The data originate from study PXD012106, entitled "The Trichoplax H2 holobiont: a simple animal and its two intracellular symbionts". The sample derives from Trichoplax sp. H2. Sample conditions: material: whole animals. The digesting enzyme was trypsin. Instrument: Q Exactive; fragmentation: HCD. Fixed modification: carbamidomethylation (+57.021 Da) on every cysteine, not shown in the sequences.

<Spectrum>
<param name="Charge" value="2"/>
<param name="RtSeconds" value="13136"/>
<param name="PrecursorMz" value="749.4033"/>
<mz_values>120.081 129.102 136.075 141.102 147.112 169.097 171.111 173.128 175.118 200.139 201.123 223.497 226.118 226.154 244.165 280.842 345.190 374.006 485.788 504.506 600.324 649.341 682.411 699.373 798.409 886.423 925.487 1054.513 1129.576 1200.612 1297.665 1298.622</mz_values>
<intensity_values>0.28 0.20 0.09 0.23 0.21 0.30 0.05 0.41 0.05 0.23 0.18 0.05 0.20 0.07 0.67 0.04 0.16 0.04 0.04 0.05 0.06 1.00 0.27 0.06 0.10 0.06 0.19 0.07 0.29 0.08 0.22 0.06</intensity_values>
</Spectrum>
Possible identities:
  SLPAGFNEPVLEPK - 99%
Calculated mass: 1496.7875 Da; Mass error: +3.0 ppm; Explained intensity: 80%; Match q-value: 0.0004; Precursor neutral mass: 1496.792 Da
Annotated peaks: imm F at 120.081, y1-H2O at 129.102, internal PA-CO at 141.102, y1 at 147.112, internal PA at 169.097, a2 at 173.128, b2 at 201.123, internal PAG at 226.118, y2-H2O at 226.154, y2 at 244.165, y12(2+) at 649.341, y6 at 682.411, y8 at 925.487, y10 at 1129.576, y11 at 1200.612, y12 at 1297.665